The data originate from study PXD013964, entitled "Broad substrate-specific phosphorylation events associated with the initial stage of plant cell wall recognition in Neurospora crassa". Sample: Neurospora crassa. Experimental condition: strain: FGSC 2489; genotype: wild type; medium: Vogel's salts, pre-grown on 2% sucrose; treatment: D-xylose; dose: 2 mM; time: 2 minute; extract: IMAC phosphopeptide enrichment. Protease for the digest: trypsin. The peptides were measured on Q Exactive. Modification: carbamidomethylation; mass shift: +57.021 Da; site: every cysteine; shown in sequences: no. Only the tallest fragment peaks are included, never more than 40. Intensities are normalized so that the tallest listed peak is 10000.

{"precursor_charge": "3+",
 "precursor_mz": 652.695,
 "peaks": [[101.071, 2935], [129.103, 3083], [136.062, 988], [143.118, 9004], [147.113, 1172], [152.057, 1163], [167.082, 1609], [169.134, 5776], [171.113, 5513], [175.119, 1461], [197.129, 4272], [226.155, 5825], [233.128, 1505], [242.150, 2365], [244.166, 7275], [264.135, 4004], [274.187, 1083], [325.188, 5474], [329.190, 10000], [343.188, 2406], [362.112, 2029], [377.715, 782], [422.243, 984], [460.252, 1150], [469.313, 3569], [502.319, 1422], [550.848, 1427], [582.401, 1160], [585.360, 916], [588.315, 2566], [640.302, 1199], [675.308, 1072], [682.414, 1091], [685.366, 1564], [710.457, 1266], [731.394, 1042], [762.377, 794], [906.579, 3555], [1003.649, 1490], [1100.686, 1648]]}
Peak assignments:
a2: 143.118
y2: 244.166
y2-H2O: 226.155
b2: 171.113
int PVQ: 325.188
y4: 469.313
y8: 906.579
y1-H2O: 129.103
immonium Q: 101.071
int PPS[Phospho]: 362.112
y10: 1100.686
y10^2: 550.848
y9^2: 502.319
y6: 710.457
y1: 147.113
y5: 582.401
y13-H3PO4^2: 682.414
y13^2: 731.394
int PVQP: 422.243
y11-H3PO4^2: 585.360
Candidates:
1) AVPVQPPS[Phospho]PPPVQLPKPK | 99%
PTMs: phosphorylation on S8; Matched intensity: 56%; Cleavages seen: 10 of 17; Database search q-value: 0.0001; Taxon: Neurospora crassa; Measured neutral mass: 1955.063 Da; Order taken from the database: A1-V2, P3-Q5, P6-S8, P11-V12, P15-K16